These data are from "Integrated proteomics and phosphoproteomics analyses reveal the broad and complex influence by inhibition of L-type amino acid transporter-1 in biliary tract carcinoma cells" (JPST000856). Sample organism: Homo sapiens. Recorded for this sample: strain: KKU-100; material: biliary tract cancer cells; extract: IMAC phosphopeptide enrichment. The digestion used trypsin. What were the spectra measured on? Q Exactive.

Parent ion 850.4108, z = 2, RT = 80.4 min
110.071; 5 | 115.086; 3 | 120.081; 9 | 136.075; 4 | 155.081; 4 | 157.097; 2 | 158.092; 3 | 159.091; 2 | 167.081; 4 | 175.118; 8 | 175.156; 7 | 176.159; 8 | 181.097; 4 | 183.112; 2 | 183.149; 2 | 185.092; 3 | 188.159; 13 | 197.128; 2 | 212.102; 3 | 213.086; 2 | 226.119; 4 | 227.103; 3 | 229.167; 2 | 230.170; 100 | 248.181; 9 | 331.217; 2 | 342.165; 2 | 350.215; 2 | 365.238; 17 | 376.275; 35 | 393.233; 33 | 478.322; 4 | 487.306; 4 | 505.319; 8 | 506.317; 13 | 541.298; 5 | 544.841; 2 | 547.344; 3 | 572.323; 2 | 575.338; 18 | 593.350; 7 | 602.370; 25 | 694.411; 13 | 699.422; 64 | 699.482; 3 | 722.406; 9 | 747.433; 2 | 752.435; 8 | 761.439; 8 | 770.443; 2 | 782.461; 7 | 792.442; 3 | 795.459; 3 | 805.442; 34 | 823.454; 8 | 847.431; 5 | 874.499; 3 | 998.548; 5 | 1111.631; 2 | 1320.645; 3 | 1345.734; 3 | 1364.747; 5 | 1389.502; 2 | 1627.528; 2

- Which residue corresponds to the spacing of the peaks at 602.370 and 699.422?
  The spacing of 97.052 matches proline (P), whose residue mass is 97.053.

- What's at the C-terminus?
  Lysine (K).

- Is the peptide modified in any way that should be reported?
  Yes, it bears a TMT 6/10/11-plex tag on the N-terminus, phosphorylation on S3, phosphorylation on T5 and a TMT 6/10/11-plex tag on K9.

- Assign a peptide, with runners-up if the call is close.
  (tmt)-YLS(ph)FT(ph)PPEK(tmt) 0.99

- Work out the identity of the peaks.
  230.17 is cleaved tag, 699.42 is y4+, 376.28 is y1+, 393.23 is b1+, 602.37 is y3+, 575.34 is b3-H3PO4+, 365.24 is a1+, 506.32 is b2+, 120.08 is imm F, 722.41 is b4-H3PO4+, 505.32 is y2+, 782.46 is y5-H3PO4+, 136.08 is imm Y, 487.31 is y2-H2O+, 478.32 is a2+, 227.10 is PE internal, 350.22 is y4++

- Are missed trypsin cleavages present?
  No missed sites.

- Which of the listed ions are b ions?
  b1 and b2.